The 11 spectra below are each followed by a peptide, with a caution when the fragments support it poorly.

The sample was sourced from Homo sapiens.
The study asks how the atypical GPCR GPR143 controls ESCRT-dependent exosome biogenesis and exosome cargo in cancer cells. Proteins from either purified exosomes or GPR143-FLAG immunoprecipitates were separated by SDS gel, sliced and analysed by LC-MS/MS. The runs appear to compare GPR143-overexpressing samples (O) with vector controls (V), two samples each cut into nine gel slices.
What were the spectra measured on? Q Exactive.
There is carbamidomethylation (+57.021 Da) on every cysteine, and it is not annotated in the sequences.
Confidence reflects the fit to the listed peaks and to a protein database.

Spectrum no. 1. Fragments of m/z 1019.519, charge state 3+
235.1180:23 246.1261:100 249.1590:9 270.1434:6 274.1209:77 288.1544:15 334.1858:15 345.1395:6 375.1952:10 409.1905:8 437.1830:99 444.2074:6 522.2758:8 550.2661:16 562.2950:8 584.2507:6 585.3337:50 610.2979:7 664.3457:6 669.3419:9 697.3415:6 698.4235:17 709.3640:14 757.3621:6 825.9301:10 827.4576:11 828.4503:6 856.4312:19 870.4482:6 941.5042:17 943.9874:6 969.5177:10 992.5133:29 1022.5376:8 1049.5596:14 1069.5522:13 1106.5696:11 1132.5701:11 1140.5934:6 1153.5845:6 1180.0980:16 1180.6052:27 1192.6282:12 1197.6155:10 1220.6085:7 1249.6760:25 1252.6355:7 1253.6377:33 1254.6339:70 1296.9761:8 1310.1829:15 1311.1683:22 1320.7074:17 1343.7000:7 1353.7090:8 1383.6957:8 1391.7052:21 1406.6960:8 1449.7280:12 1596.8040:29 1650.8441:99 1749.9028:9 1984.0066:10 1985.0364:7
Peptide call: CLYLFFDLPHVPEAVGGAQNELPLAER via the M+1 peak, 99%
Protein's organism: Homo sapiens | Observed mass: 3055.535 Da (M+1 peak)
Peak labels: 375.1952 y3 | 585.3337 y5 | 698.4235 y6 | 827.4576 y7 | 941.5042 y8 | 1069.5522 y9 | 1140.5934 y10 | 1197.6155 y11 | 1254.6339 y12 | 1353.7090 y13 | 1650.8441 y16 | 825.9301 y16++ | 1749.9028 y17 | 943.9874 y18++ | 1984.0066 y19 | 992.5133 y19++ | 1106.5696 y21++ | 1180.0980 y22++ | 1253.6377 y23++ | 1310.1829 y24++ | 1391.7052 y25++ | 274.1209 b2 | 437.1830 b3 | 550.2661 b4 | 697.3415 b5 | 562.2950 y10-NH3++ | 1180.6052 y11-NH3 | 246.1261 a2 | 409.1905 a3 | 522.2758 a4 | 669.3419 a5 | 235.1180 int(PH) | 334.1858 int(PHV) | 828.4503 y7 13C | 1985.0364 y19 13C

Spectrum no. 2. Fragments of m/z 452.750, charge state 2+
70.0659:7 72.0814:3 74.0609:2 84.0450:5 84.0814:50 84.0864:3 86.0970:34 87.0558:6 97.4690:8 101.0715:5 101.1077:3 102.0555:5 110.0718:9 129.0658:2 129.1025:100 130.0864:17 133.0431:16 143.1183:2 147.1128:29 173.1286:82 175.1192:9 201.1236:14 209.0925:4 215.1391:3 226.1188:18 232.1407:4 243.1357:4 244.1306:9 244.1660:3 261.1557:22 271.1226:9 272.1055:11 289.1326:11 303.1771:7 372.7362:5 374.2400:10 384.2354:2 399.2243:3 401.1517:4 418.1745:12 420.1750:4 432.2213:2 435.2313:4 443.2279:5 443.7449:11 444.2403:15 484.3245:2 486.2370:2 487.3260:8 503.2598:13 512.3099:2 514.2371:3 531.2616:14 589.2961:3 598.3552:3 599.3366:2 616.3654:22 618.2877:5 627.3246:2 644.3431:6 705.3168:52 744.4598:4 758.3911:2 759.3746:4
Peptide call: CKEILNK, 99%
Protein's organism: Homo sapiens | Observed mass: 903.485 Da
Peak labels: 147.1128 y1 | 261.1557 y2 | 374.2400 y3 | 487.3260 y4 | 244.1660 y4++ | 616.3654 y5 | 744.4598 y6 | 372.7362 y6++ | 289.1326 b2 | 418.1745 b3 | 531.2616 b4 | 644.3431 b5 | 758.3911 b6 | 129.1025 y1-H2O | 130.0864 y1-NH3 | 244.1306 y2-NH3 | 598.3552 y5-H2O | 599.3366 y5-NH3 | 271.1226 b2-H2O | 272.1055 b2-NH3 | 401.1517 b3-NH3 | 514.2371 b4-NH3 | 627.3246 b5-NH3 | 133.0431 a1 | 503.2598 a4 | 443.7449 prec-H2O++ | 444.2403 prec-NH3++ | 84.0450 Imm-E-H2O | 84.0814 Imm-K-NH3 | 86.0970 Imm-L/I | 87.0558 Imm-N | 101.1077 Imm-K | 102.0555 Imm-E

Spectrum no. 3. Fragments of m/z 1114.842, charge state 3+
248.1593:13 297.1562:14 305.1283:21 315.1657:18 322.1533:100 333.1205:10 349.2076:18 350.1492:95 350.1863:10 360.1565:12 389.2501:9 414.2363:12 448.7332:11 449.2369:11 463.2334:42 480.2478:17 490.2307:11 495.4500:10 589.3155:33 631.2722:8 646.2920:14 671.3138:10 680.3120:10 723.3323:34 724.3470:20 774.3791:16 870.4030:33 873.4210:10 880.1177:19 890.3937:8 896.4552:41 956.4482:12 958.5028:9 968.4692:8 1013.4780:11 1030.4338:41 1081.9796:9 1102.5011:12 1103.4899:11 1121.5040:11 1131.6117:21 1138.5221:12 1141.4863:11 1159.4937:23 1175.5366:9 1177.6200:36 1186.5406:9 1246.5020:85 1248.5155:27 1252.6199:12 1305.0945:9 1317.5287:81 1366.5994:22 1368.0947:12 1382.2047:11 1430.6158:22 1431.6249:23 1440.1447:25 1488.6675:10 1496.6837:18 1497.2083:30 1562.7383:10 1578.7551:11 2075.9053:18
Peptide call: WYLFNDAEVKPFDSAQLASECFGGEMTTK via the M+1 peak, 99%
Protein's organism: Homo sapiens | Observed mass: 3341.504 Da (M+1 peak)
Peak labels: 248.1593 y2 | 349.2076 y3 | 480.2478 y4 | 723.3323 y7 | 870.4030 y8 | 1030.4338 y9 | 1246.5020 y11 | 1317.5287 y12 | 1430.6158 y13 | 2075.9053 y19 | 1102.5011 y20++ | 1366.5994 y25++ | 1440.1447 y26++ | 1496.6837 y27++ | 350.1492 b2 | 463.2334 b3 | 724.3470 b5 | 1138.5221 b9 | 956.4482 b16++ | 1431.6249 b25++ | 1121.5040 b9-NH3 | 322.1533 a2 | 360.1565 int(PFD) | 490.2307 int(LFND) | 1497.2083 y27++ 13C

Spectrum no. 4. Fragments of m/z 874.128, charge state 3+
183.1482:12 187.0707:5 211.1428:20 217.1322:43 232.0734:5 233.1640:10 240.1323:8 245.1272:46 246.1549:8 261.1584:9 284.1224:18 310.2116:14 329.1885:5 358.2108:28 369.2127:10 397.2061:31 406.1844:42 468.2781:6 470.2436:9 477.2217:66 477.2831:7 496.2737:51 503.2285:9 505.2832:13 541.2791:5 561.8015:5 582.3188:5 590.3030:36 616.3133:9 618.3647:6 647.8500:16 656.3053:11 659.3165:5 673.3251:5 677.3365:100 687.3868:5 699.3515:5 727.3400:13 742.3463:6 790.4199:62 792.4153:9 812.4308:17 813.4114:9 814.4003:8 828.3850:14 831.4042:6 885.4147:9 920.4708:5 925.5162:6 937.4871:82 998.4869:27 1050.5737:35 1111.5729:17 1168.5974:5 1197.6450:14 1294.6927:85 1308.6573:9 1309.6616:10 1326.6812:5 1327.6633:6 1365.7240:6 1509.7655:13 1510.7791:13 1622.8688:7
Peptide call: ADPLVCATGLLGSAPFLFLSLACAR, 99%
Protein's organism: Homo sapiens | Observed mass: 2619.362 Da
Peak labels: 246.1549 y2 | 406.1844 y3 | 477.2217 y4 | 590.3030 y5 | 677.3365 y6 | 790.4199 y7 | 937.4871 y8 | 1050.5737 y9 | 1197.6450 y10 | 1294.6927 y11 | 647.8500 y11++ | 1365.7240 y12 | 1622.8688 y15 | 187.0707 b2 | 284.1224 b3 | 397.2061 b4 | 496.2737 b5 | 656.3053 b6 | 727.3400 b7 | 828.3850 b8 | 885.4147 b9 | 998.4869 b10 | 1111.5729 b11 | 1168.5974 b12 | 1308.6573 b14-H2O | 369.2127 a4 | 468.2781 a5 | 699.3515 a7 | 183.1482 int(PL-CO) | 211.1428 int(PL) | 217.1322 int(PF-CO) | 232.0734 int(CA) | 233.1640 int(FL-CO) | 245.1272 int(PF) | 261.1584 int(FL) | 310.2116 int(PLV) | 358.2108 int(PFL) | 470.2436 int(PLVC) | 505.2832 int(PFLF) | 541.2791 int(PLVCA) | 618.3647 int(PFLFL) | 1309.6616 b14-H2O 13C

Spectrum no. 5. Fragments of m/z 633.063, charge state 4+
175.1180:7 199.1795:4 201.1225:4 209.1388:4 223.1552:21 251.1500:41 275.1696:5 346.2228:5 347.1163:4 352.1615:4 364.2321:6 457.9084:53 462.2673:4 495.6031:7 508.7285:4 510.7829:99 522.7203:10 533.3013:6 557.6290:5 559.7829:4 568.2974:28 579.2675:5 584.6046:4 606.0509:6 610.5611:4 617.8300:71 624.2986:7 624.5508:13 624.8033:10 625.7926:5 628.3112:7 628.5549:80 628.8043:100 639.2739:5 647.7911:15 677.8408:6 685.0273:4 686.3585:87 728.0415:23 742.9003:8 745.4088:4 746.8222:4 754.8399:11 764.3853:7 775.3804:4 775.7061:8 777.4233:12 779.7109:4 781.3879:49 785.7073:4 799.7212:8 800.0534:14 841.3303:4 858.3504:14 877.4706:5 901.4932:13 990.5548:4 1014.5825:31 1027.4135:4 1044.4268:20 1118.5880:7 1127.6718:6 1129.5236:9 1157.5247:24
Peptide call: WCERPEWIHVDSRPFASLSR via the M+1 peak, 99%
Protein's organism: Homo sapiens | Observed mass: 2528.223 Da (M+1 peak)
Peak labels: 175.1180 y1 | 462.2673 y4 | 533.3013 y5 | 777.4233 y7 | 510.7829 y9++ | 568.2974 y10++ | 617.8300 y11++ | 686.3585 y12++ | 457.9084 y12+++ | 742.9003 y13++ | 495.6031 y13+++ | 557.6290 y14+++ | 685.0273 y17+++ | 728.0415 y18+++ | 781.3879 y19+++ | 347.1163 b2 | 858.3504 b6 | 1044.4268 b7 | 522.7203 b7++ | 1157.5247 b8 | 579.2675 b8++ | 647.7911 b9++ | 754.8399 b11++ | 584.6046 b13+++ | 559.7829 y10-NH3++ | 677.8408 y12-NH3++ | 841.3303 b6-NH3 | 1027.4135 b7-NH3 | 639.2739 b9-NH3++ | 1129.5236 a8 | 628.3112 prec-H2O++++ | 628.5549 prec-NH3++++ | 201.1225 int(SL) | 223.1552 int(IH-CO) | 251.1500 int(IH) | 352.1615 int(HVD) | 628.8043 prec-NH3++++ 13C

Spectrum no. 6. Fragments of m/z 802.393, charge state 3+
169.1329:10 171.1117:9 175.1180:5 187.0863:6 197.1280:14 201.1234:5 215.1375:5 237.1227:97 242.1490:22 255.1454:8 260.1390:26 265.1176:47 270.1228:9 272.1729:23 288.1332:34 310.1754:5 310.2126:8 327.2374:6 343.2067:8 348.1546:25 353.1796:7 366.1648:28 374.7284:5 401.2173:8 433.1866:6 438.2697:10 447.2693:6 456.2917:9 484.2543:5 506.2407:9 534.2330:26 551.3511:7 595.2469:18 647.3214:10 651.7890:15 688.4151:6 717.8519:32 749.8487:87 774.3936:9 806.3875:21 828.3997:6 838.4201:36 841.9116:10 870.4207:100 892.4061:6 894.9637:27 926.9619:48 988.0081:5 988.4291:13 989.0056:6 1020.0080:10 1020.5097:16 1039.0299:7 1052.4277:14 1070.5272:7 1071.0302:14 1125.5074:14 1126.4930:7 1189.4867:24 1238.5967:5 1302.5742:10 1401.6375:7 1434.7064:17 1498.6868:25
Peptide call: TYTWLGALPVLHCCM(ox)ELAPR via the M+1 peak, 99%
Protein's organism: Homo sapiens | Observed mass: 2404.157 Da (M+1 peak)
Peak labels: 175.1180 y1 | 272.1729 y2 | 343.2067 y3 | 456.2917 y4 | 892.4061 y7 | 1052.4277 y8 | 1189.4867 y9 | 595.2469 y9++ | 1302.5742 y10 | 651.7890 y10++ | 1401.6375 y11 | 1498.6868 y12 | 749.8487 y12++ | 806.3875 y13++ | 841.9116 y14++ | 870.4207 y15++ | 926.9619 y16++ | 1020.0080 y17++ | 1070.5272 y18++ | 265.1176 b2 | 366.1648 b3 | 255.1454 y2-NH3 | 828.3997 y7-CH4SO | 988.4291 y8-CH4SO | 1434.7064 y12-CH4SO | 717.8519 y12-CH4SO++ | 774.3936 y13-CH4SO++ | 838.4201 y15-CH4SO++ | 894.9637 y16-CH4SO++ | 988.0081 y17-CH4SO++ | 348.1546 b3-H2O | 534.2330 b4-H2O | 647.3214 b5-H2O | 237.1227 a2 | 169.1329 int(PV-CO) | 171.1117 int(LG) | 197.1280 int(PV) | 242.1490 int(LGA) | 260.1390 int(TW-CO) | 270.1228 int(TW-H2O) | 288.1332 int(TW) | 310.2126 int(LPV) | 401.2173 int(TWL) | 447.2693 int(PVLH) | 1020.5097 y17++ 13C | 1071.0302 y18++ 13C

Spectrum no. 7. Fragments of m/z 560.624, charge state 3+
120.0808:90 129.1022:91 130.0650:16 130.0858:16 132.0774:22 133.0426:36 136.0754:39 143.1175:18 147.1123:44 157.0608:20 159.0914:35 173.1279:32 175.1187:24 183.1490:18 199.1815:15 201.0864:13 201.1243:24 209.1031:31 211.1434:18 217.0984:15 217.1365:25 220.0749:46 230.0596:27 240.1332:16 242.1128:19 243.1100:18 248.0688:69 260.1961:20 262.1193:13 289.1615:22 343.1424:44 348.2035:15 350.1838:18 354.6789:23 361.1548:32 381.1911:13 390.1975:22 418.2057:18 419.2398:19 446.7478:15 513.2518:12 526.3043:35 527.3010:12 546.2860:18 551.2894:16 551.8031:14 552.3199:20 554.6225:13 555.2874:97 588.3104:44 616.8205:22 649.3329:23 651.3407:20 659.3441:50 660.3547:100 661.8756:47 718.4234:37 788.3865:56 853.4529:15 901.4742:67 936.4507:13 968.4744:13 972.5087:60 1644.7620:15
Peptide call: CSIPIHALEAGIENR, 99%
Protein's organism: Homo sapiens | Observed mass: 1678.850 Da
Peak labels: 175.1187 y1 | 289.1615 y2 | 418.2057 y3 | 588.3104 y5 | 659.3441 y6 | 788.3865 y7 | 901.4742 y8 | 972.5087 y9 | 555.2874 y10++ | 660.3547 y12++ | 248.0688 b2 | 361.1548 b3 | 354.6789 b6++ | 390.1975 b7++ | 546.2860 y10-H2O++ | 651.3407 y12-H2O++ | 230.0596 b2-H2O | 343.1424 b3-H2O | 381.1911 b7-H2O++ | 133.0426 a1 | 220.0749 a2 | 554.6225 prec-H2O+++ | 173.1279 int(SI-CO) | 183.1490 int(IP-CO) | 201.0864 int(EA) | 201.1243 int(SI) | 209.1031 int(HA) | 211.1434 int(IP) | 348.2035 int(PIH) | 419.2398 int(PIHA)

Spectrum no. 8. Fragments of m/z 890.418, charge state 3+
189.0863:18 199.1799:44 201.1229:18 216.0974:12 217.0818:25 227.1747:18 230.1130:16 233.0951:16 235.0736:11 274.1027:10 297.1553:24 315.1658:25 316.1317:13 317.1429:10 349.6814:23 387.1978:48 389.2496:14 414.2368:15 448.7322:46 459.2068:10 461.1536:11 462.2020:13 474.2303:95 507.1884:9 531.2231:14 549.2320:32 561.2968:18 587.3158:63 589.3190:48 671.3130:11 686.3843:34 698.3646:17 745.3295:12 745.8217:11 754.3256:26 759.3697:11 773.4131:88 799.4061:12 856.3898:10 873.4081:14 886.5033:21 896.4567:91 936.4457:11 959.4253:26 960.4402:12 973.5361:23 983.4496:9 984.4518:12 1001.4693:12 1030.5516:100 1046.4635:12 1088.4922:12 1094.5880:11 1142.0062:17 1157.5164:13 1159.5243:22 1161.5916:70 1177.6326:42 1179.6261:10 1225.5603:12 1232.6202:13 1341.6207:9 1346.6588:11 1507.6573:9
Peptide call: MTTQSPLNQSSM(ox)NAMGSLSVLSPDR via the M+1 peak, 99%
Protein's organism: Homo sapiens | Observed mass: 2668.232 Da (M+1 peak)
Peak labels: 387.1978 y3 | 474.2303 y4 | 587.3158 y5 | 686.3843 y6 | 773.4131 y7 | 886.5033 y8 | 973.5361 y9 | 1030.5516 y10 | 1161.5916 y11 | 1232.6202 y12 | 1346.6588 y13 | 233.0951 b2 | 462.2020 b4 | 549.2320 b5 | 759.3697 b7 | 873.4081 b8 | 1001.4693 b9 | 1088.4922 b10 | 1507.6573 b14 | 1159.5243 y22-NH3++ | 316.1317 b3-H2O | 531.2231 b5-H2O | 856.3898 b8-NH3 | 983.4496 b9-H2O | 984.4518 b9-NH3 | 1157.5164 b11-H2O | 201.1229 int(SL) | 216.0974 int(QS) | 230.1130 int(TQ) | 235.0736 int(SM(ox)) | 317.1429 int(TQS)

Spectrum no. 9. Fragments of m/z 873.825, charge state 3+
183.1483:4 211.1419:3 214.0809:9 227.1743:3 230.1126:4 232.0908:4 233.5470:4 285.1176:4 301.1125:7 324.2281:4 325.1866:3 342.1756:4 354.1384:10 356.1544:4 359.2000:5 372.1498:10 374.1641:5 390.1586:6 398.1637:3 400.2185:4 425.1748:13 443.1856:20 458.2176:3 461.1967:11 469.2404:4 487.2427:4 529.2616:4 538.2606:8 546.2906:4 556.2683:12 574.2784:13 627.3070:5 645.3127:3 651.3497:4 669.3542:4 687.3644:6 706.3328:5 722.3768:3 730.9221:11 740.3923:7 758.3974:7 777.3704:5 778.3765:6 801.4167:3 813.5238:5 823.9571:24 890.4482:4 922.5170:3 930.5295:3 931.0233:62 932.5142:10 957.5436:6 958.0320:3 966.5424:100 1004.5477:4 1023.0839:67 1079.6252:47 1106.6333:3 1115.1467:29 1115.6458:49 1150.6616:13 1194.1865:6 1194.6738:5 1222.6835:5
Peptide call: unidentified
Observed mass: 2618.453 Da

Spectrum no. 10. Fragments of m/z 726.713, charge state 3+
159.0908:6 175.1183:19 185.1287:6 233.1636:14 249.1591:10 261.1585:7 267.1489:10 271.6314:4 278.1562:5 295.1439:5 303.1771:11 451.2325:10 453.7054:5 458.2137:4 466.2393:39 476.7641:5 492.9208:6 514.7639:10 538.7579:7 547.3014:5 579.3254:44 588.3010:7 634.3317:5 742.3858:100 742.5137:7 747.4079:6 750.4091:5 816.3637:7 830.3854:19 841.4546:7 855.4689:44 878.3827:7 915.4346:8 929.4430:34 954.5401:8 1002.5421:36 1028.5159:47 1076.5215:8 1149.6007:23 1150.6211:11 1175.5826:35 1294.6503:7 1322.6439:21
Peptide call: IGCLRDDVVFFIYLYQR via the M+1 peak, 99%
Protein's organism: Homo sapiens | Observed mass: 2177.117 Da (M+1 peak)
Peak labels: 175.1183 y1 | 303.1771 y2 | 466.2393 y3 | 579.3254 y4 | 742.3858 y5 | 855.4689 y6 | 1002.5421 y7 | 1149.6007 y8 | 830.3854 b7 | 929.4430 b8 | 1028.5159 b9 | 514.7639 b9++ | 1175.5826 b10 | 588.3010 b10++ | 1322.6439 b11 | 1294.6503 a11 | 233.1636 int(FI-CO) | 261.1585 int(FI) | 267.1489 int(FF-CO) | 295.1439 int(FF) | 1150.6211 y8 13C

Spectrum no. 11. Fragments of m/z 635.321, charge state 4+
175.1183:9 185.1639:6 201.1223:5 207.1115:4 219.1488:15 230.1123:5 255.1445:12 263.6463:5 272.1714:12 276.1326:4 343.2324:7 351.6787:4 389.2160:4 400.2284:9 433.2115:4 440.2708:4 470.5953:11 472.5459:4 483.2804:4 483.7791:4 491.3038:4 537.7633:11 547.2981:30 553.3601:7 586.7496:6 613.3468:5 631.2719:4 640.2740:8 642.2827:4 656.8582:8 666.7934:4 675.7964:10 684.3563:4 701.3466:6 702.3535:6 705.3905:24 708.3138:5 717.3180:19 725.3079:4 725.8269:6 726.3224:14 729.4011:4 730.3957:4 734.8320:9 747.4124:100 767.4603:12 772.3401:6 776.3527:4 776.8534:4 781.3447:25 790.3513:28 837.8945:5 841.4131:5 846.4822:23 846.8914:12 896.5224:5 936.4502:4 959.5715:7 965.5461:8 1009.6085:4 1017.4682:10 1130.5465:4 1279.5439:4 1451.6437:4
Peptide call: no peptide assigned
Observed mass: 2537.255 Da